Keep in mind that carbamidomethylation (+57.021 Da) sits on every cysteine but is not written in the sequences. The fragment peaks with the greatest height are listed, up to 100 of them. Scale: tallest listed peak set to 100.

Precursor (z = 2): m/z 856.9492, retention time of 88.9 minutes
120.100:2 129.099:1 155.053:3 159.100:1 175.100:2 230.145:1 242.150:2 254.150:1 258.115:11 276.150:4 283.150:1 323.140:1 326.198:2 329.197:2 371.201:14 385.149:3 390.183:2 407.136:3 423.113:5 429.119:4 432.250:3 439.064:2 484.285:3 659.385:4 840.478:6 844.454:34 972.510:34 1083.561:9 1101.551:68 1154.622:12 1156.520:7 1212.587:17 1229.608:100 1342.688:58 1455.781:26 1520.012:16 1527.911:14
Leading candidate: WALLQEQGQNLGVTR
Confidence: 99%
Modified residues: none | Calculated monoisotopic mass: 1711.9006 Da | Share of listed intensity explained: 74% | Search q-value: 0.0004 | Protein: Keratin, type II cytoskeletal 79 (KRT79, Q5XKE5) | Protein positions: 174-188 | Species: Homo sapiens | Measured neutral mass: 1711.884 Da
Peak identities: b3 at 371.201; y4 at 432.250; b4 at 484.285; y8 at 844.454; y9 at 972.510; y10 at 1101.551; y11-NH3 at 1212.587; y11 at 1229.608; y12 at 1342.688; y13 at 1455.781

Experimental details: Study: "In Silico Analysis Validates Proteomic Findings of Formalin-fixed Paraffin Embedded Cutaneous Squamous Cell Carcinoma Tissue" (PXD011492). The sample derives from Homo sapiens. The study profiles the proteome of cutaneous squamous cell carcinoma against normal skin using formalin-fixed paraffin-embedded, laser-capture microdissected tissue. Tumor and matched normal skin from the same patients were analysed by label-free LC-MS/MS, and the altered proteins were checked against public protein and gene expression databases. The proteins were cleaved with trypsin. Data were collected on LTQ Orbitrap.